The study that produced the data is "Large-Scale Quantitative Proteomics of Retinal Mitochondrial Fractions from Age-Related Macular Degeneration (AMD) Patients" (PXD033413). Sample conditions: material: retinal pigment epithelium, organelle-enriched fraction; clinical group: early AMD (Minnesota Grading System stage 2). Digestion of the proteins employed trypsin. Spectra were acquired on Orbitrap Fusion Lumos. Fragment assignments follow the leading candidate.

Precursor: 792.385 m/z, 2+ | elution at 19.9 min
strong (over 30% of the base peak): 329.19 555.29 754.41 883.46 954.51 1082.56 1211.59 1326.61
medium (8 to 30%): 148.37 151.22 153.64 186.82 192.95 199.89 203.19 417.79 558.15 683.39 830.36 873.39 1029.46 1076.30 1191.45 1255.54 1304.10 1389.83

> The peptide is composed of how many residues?
Peptide length = 15 residues.

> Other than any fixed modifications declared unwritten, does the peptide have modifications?
Negative.

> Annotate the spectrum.
329.19: y_3, 555.29: y_5, 683.39: y_6, 754.41: y_7, 883.46: y_8, 954.51: y_9, 1082.56: y_11, 1211.59: y_12, 1326.61: y_13, 830.36: b_8

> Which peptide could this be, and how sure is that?
KEDEGAAEAKPEPGR
Match probability: 99%

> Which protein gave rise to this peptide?
Serine/threonine-protein kinase WNK2 (WNK2, Q9Y3S1), residues 153 to 167.

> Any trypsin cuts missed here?
The number of missed sites is 1: after K1.

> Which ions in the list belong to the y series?
y3, y5, y6, y7, y8, y9, y11, y12 and y13.

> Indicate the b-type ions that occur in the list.
b8.